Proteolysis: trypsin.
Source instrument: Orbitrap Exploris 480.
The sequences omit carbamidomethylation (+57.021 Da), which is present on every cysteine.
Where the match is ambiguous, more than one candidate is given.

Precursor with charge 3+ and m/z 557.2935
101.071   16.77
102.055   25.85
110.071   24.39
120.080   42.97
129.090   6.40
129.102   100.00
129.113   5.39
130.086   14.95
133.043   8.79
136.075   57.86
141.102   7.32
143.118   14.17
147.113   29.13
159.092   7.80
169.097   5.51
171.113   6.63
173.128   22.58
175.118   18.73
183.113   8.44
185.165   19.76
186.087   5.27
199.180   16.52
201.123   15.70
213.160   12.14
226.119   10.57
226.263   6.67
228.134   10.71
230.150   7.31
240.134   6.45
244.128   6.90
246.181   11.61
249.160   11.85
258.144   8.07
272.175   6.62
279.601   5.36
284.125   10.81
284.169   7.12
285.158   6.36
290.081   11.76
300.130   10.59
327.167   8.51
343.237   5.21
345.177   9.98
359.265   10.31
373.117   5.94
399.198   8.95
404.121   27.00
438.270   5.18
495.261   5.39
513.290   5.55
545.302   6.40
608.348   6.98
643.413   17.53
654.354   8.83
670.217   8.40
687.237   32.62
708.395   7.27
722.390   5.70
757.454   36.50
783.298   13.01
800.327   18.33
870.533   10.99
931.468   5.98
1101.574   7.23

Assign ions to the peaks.
y1-H2O 129.102; y7 757.454; b6 687.237; y1 147.113; b3 404.121; imm E 102.055; b7 800.327; y6 643.413; imm Q 101.071; y1-NH3 130.086; b7-NH3 783.298; b2 290.081; y2 246.181; y8 870.533; internal-PGE 284.125; internal-NGQ 300.130; y3 359.265; internal-NGQV 399.198; a1 133.043; b6-NH3 670.217; internal-LNG 285.158

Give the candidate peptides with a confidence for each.
CENPGELLNGQVIVK
Estimated probability: 0.90
Runners-up: n/a

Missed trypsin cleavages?
Missed sites: 0.

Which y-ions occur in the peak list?
y1, y2, y3, y6, y7 and y8.

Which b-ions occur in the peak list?
b2, b3, b6 and b7.

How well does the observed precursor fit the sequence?
Theory gives m/z 557.2908; the error is then +4.9 ppm.